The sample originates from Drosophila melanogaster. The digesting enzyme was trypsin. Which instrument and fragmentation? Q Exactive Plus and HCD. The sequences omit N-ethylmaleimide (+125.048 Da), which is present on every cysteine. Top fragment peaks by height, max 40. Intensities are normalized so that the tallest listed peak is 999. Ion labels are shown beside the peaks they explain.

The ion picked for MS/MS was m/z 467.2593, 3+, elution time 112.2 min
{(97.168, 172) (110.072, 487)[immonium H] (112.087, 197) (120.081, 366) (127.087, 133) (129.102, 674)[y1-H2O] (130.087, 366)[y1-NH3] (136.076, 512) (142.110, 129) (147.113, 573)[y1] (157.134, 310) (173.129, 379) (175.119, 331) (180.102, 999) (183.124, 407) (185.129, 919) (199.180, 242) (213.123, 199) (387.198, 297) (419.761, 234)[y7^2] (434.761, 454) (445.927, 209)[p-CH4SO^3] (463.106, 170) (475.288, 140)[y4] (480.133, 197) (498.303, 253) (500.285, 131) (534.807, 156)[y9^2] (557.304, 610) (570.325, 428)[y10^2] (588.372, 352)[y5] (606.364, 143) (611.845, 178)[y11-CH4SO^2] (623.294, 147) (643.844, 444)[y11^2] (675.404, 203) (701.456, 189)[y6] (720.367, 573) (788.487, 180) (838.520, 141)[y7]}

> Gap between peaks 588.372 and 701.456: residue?
Between the peaks lies a gap of 113.084, matching leucine or isoleucine (L/I), for which the residue mass is 113.084.

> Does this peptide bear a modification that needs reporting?
Reportable modification: yes; oxidation on M2.

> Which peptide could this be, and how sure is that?
#1 LM[Oxidation]ATEHLLNTLK (prob. 99%)

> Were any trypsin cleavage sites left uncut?
No.

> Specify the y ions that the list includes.
y1, y4, y5, y6, y7, y9, y10 and y11.